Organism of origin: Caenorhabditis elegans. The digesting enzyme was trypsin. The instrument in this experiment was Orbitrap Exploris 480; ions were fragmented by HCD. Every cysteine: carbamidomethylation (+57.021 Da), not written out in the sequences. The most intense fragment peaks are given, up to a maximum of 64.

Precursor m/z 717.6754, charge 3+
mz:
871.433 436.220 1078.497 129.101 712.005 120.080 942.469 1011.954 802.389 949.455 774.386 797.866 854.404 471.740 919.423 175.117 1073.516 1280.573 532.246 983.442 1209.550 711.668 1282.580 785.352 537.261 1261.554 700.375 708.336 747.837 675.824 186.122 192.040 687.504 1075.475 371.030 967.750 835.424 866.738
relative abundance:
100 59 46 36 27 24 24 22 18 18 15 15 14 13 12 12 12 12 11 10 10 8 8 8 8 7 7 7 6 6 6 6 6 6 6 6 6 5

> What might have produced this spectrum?
KGEEITGSFEMAPNKNNER (99%)

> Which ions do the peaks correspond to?
871.433 = y7, 436.220 = y7(2+), 1078.497 = b10, 712.005 = precursor-NH3(3+), 120.080 = immonium F, 942.469 = y8, 1011.954 = y18(2+), 802.389 = b8, 949.455 = b9, 774.386 = y6, 797.866 = y14(2+), 854.404 = y15(2+), 471.740 = y8(2+), 175.117 = y1, 1073.516 = y9, 1280.573 = b12, 532.246 = y4, 983.442 = y17(2+), 1209.550 = b11, 711.668 = precursor-H2O(3+), 785.352 = b8-NH3, 537.261 = y9(2+), 186.122 = b2

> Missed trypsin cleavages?
2: after K1 and K15.